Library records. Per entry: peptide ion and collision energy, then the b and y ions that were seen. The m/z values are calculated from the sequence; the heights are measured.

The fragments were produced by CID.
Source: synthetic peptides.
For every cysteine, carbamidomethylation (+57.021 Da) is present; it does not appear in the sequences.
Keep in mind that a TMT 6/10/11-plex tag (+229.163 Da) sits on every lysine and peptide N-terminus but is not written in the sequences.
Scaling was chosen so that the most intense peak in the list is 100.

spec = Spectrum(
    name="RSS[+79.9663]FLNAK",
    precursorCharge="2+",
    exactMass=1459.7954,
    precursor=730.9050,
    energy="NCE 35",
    data=[(376.276,100.0,"y1"),(386.271,21.0,"b1"),(411.258,1.0,"y5²⁺"),(447.313,19.0,"y2"),(450.731,9.0,"b5²⁺"),(473.303,23.0,"b2"),(538.273,12.0,"y7²⁺"),(543.271,97.0,"b7²⁺"),(561.356,75.0,"y3"),(640.302,21.0,"b3"),(674.440,60.0,"y4"),(787.370,6.0,"b4"),(821.508,69.0,"y5"),(900.454,26.0,"b5"),(988.507,22.0,"y6"),(1014.497,17.0,"b6"),(1075.539,13.0,"y7"),(1085.534,69.0,"b7")]
)

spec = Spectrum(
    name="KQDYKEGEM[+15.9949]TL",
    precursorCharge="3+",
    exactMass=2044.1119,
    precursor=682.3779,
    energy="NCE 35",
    data=[(415.760,100.0,"b3²⁺"),(608.310,8.3,"y8²⁺"),(740.442,8.3,"b6²⁺"),(833.474,25.0,"b8²⁺"),(1215.613,8.3,"y8")]
)

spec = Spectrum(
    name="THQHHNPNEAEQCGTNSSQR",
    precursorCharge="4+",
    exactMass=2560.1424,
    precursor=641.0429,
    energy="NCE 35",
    data=[(239.124,2.0,"y4²⁺"),(303.178,2.0,"y2"),(367.201,3.0,"b4²⁺"),(375.180,1.0,"y7²⁺"),(390.210,6.0,"y3"),(435.730,2.0,"b5²⁺"),(442.216,2.0,"b9³⁺"),(455.196,11.0,"y8²⁺"),(465.895,17.0,"b10³⁺"),(468.277,1.0,"b2"),(477.242,10.0,"y4"),(492.752,11.0,"b6²⁺"),(508.910,27.0,"b11³⁺"),(519.225,16.0,"y9²⁺"),(551.596,100.0,"b12³⁺"),(583.746,9.0,"y10²⁺"),(591.284,12.0,"y5"),(596.335,21.0,"b3"),(598.300,2.0,"b8²⁺"),(604.939,90.0,"b13³⁺"),(610.259,7.0,"y16³⁺"),(619.265,7.0,"y11²⁺"),(623.946,56.0,"b14³⁺"),(657.629,7.0,"b15³⁺"),(662.821,4.0,"b9²⁺"),(692.332,6.0,"y6"),(695.643,23.0,"b16³⁺"),(698.339,20.0,"b10²⁺"),(724.654,16.0,"b17³⁺"),(733.394,9.0,"b4"),(749.354,22.0,"y7"),(753.665,3.0,"b18³⁺"),(762.861,54.0,"b11²⁺"),(789.334,2.0,"y14²⁺"),(796.351,5.0,"b19³⁺"),(826.890,35.0,"b12²⁺"),(906.905,8.0,"b13²⁺"),(909.384,17.0,"y8"),(914.885,1.0,"y16²⁺"),(935.416,4.0,"b14²⁺"),(985.940,2.0,"b15²⁺"),(1037.443,2.0,"y9")]
)

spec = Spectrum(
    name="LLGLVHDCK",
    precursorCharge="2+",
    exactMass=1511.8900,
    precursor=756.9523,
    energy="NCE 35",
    data=[(343.254,21.0,"b1"),(376.276,21.0,"y1"),(394.700,3.0,"y4²⁺"),(444.234,1.0,"y5²⁺"),(456.338,18.0,"b2"),(489.303,2.0,"b7²⁺"),(513.360,21.0,"b3"),(529.287,4.0,"y7²⁺"),(536.306,100.0,"y2"),(569.318,2.0,"b8²⁺"),(585.829,21.0,"y8²⁺"),(626.444,46.0,"b4"),(651.333,30.0,"y3"),(725.512,74.0,"b5"),(788.392,51.0,"y4"),(862.571,14.0,"b6"),(887.461,32.0,"y5"),(977.598,66.0,"b7"),(1000.545,9.0,"y6"),(1057.566,34.0,"y7"),(1137.629,4.0,"b8"),(1170.650,31.0,"y8")]
)

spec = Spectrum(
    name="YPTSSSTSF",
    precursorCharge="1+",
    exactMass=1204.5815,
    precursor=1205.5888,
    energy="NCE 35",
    data=[(393.234,27.0,"b1"),(490.286,3.0,"b2"),(591.334,9.0,"b3"),(615.262,2.0,"y6"),(678.366,13.0,"b4"),(716.310,2.0,"y7"),(765.398,22.0,"b5"),(813.362,100.0,"y8"),(852.430,29.0,"b6"),(953.478,39.0,"b7"),(1040.510,52.0,"b8")]
)

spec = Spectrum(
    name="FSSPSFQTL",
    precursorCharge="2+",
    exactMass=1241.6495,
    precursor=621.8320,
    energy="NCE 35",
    data=[(233.150,40.0,"y2"),(361.208,16.0,"y3"),(377.239,8.0,"b1"),(464.271,12.0,"b2"),(508.277,16.0,"y4"),(551.303,44.0,"b3"),(595.309,8.0,"y5"),(692.361,40.0,"y6"),(735.387,16.0,"b5"),(779.393,8.0,"y7"),(882.456,52.0,"b6"),(1010.514,100.0,"b7")]
)

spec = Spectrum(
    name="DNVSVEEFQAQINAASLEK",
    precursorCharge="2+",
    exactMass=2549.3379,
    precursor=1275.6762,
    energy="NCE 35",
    data=[(376.276,19.0,"y1"),(459.240,23.0,"b2"),(505.318,25.0,"y2"),(558.308,34.0,"b3"),(618.402,24.0,"y3"),(645.341,40.0,"b4"),(705.434,62.0,"y4"),(744.409,43.0,"b5"),(776.472,43.0,"y5"),(847.509,40.0,"y6"),(873.452,69.0,"b6"),(961.552,100.0,"y7"),(1002.494,88.0,"b7"),(1074.636,66.0,"y8"),(1103.581,1.0,"y18²⁺"),(1149.562,52.0,"b8"),(1202.694,45.0,"y9"),(1277.621,13.0,"b9"),(1348.658,42.0,"b10"),(1401.790,37.0,"y11"),(1476.717,46.0,"b11"),(1548.858,39.0,"y12"),(1589.801,40.0,"b12"),(1677.901,27.0,"y13"),(1703.844,18.0,"b13"),(1774.881,16.0,"b14"),(1806.943,23.0,"y14"),(1845.918,18.0,"b15"),(1906.012,9.0,"y15"),(1932.950,6.0,"b16"),(1993.044,16.0,"y16")]
)

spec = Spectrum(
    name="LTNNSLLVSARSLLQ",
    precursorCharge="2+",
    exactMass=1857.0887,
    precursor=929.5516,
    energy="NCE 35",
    data=[(343.254,8.0,"b1"),(444.302,4.0,"b2"),(493.803,1.0,"y9²⁺"),(558.345,6.0,"b3"),(616.378,4.0,"y5"),(672.388,7.0,"b4"),(687.415,5.0,"y6"),(699.917,16.0,"b11²⁺"),(707.904,1.0,"y13²⁺"),(743.433,9.0,"b12²⁺"),(758.428,3.0,"y14²⁺"),(759.420,10.0,"b5"),(774.447,19.0,"y7"),(799.975,42.0,"b13²⁺"),(856.517,100.0,"b14²⁺"),(872.504,27.0,"b6"),(873.515,21.0,"y8"),(985.588,27.0,"b7"),(986.599,23.0,"y9"),(1084.656,21.0,"b8"),(1099.683,8.0,"y10"),(1171.688,6.0,"b9"),(1186.715,13.0,"y11"),(1242.725,4.0,"b10"),(1300.758,7.0,"y12"),(1398.827,2.0,"b11"),(1414.801,9.0,"y13"),(1515.849,24.0,"y14"),(1712.027,2.0,"b14")]
)

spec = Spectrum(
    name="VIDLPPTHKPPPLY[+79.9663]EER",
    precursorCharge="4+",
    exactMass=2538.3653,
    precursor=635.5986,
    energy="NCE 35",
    data=[(304.162,5.0,"y2"),(329.239,1.0,"b1"),(433.204,1.0,"y3"),(443.689,3.0,"y6²⁺"),(487.306,20.0,"b9³⁺"),(492.215,3.0,"y7²⁺"),(519.657,3.0,"b10³⁺"),(525.602,3.0,"y10³⁺"),(540.742,22.0,"y8²⁺"),(551.827,4.0,"b8²⁺"),(557.350,60.0,"b3"),(559.285,3.0,"y11³⁺"),(584.359,1.0,"b12³⁺"),(591.636,5.0,"y12³⁺"),(622.054,3.0,"b13³⁺"),(623.987,24.0,"y13³⁺"),(661.682,100.0,"y14³⁺"),(670.434,20.0,"b4"),(719.371,7.0,"y9²⁺"),(730.456,30.0,"b9²⁺"),(746.078,11.0,"b15³⁺"),(787.900,5.0,"y10²⁺"),(789.318,7.0,"y5"),(838.424,7.0,"y11²⁺"),(886.371,14.0,"y6"),(935.477,2.0,"y13²⁺"),(965.587,2.0,"b7"),(983.423,4.0,"y7"),(1080.476,16.0,"y8")]
)

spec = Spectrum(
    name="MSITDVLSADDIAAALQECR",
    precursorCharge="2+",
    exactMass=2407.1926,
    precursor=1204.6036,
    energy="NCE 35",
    data=[(361.211,4.0,"b1"),(448.243,10.0,"b2"),(464.192,1.0,"y3"),(561.327,11.0,"b3"),(592.251,5.0,"y4"),(662.374,9.0,"b4"),(705.335,9.0,"y5"),(776.372,18.0,"y6"),(777.401,100.0,"b5"),(847.409,13.0,"y7"),(876.470,40.0,"b6"),(918.446,21.0,"y8"),(989.554,38.0,"b7"),(1024.502,2.0,"y19²⁺"),(1031.530,64.0,"y9"),(1076.586,13.0,"b8"),(1146.557,51.0,"y10"),(1147.623,28.0,"b9"),(1261.584,18.0,"y11"),(1262.650,40.0,"b10"),(1332.621,20.0,"y12"),(1377.677,41.0,"b11"),(1419.653,45.0,"y13"),(1490.761,12.0,"b12"),(1532.737,32.0,"y14"),(1561.798,11.0,"b13"),(1631.806,50.0,"y15"),(1632.835,44.0,"b14"),(1703.872,6.0,"b15"),(1746.833,8.0,"y16"),(1816.956,4.0,"b16"),(1847.880,13.0,"y17"),(1945.015,2.0,"b17"),(1960.964,3.0,"y18")]
)

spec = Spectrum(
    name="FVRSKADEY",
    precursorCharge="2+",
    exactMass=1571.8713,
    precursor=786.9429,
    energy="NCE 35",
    data=[(377.239,1.0,"b1"),(538.853,2.0,"b5²⁺"),(574.371,2.0,"b6²⁺"),(632.408,100.0,"b3"),(696.406,18.0,"b8²⁺"),(941.478,2.0,"y6")]
)

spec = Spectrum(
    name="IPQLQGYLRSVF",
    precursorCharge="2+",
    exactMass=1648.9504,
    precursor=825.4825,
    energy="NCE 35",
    data=[(343.254,29.0,"b1"),(508.288,2.0,"y4"),(568.366,3.0,"b3"),(621.372,2.0,"y5"),(649.893,10.0,"b9²⁺"),(654.359,9.0,"y11²⁺"),(681.450,3.0,"b4"),(693.409,8.0,"b10²⁺"),(742.943,21.0,"b11²⁺"),(784.435,1.0,"y6"),(809.508,4.0,"b5"),(841.457,6.0,"y7"),(866.530,2.0,"b6"),(969.515,5.0,"y8"),(1029.593,4.0,"b7"),(1082.599,6.0,"y9"),(1142.677,4.0,"b8"),(1210.658,2.0,"y10"),(1307.711,100.0,"y11")]
)

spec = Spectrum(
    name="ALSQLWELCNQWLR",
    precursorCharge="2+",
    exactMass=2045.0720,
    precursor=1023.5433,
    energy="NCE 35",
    data=[(301.207,14.0,"b1"),(414.291,27.0,"b2"),(474.282,7.0,"y3"),(501.323,23.0,"b3"),(602.341,12.0,"y4"),(629.382,66.0,"b4"),(652.814,1.0,"y9²⁺"),(709.356,2.0,"y10²⁺"),(716.384,17.0,"y5"),(742.466,76.0,"b5"),(816.901,1.0,"y12²⁺"),(876.414,43.0,"y6"),(928.545,45.0,"b6"),(989.499,77.0,"y7"),(1057.588,67.0,"b7"),(1118.541,62.0,"y8"),(1170.672,38.0,"b8"),(1304.620,100.0,"y9"),(1330.703,12.0,"b9"),(1417.704,46.0,"y10"),(1444.746,9.0,"b10"),(1545.763,18.0,"y11"),(1572.804,11.0,"b11"),(1632.795,39.0,"y12"),(1745.879,22.0,"y13"),(1758.884,5.0,"b12"),(1871.968,11.0,"b13")]
)

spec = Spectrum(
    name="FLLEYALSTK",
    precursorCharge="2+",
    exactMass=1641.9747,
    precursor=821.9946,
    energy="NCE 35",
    data=[(376.276,25.0,"y1"),(377.239,43.0,"b1"),(477.323,25.0,"y2"),(490.323,58.0,"b2"),(564.355,63.0,"y3"),(603.407,51.0,"b3"),(677.440,51.0,"y4"),(732.449,100.0,"b4"),(748.477,55.0,"y5"),(895.513,58.0,"b5"),(911.540,89.0,"y6"),(966.550,72.0,"b6"),(1040.583,64.0,"y7"),(1079.634,53.0,"b7"),(1153.667,58.0,"y8"),(1166.666,17.0,"b8"),(1266.751,35.0,"y9"),(1267.714,5.0,"b9")]
)